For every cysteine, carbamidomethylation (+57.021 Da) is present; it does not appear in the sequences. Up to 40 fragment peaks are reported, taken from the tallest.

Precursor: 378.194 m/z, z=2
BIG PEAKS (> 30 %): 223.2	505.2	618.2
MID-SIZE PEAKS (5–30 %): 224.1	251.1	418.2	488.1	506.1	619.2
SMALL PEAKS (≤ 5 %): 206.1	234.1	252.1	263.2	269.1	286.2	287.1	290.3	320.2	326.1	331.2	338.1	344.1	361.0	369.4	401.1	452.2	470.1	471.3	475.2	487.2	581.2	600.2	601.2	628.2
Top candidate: HISGGER
Chance of being right: 99%
Modified residues: none; Elemental formula: C30H50N12O11; Intensity explained: 88%; Bond coverage: 4 of 6; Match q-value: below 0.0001; Taxon: Bacillus subtilis
Annotation: a2 = 223.2; b2 = 251.1; y3-NH3 = 344.1; y3 = 361.0; y4-NH3 = 401.1; y4 = 418.2; y5-H2O = 487.2; y5-NH3 = 488.1; y5 = 505.2; y5 13C = 506.1; y6-H2O = 600.2; y6 = 618.2; y6 13C = 619.2

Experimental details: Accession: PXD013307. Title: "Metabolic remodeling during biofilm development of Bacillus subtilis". The sample analysed here came from Bacillus subtilis subsp. subtilis NCIB 3610 = ATCC 6051 = DSM 10. Sample details: strain: NCIB 3610; material: pellicle biofilm cells; time: 28 h. For digestion, trypsin was used. How were the ions fragmented? By HCD. Low-resolution MS/MS; allow 0.5 m/z on fragment masses.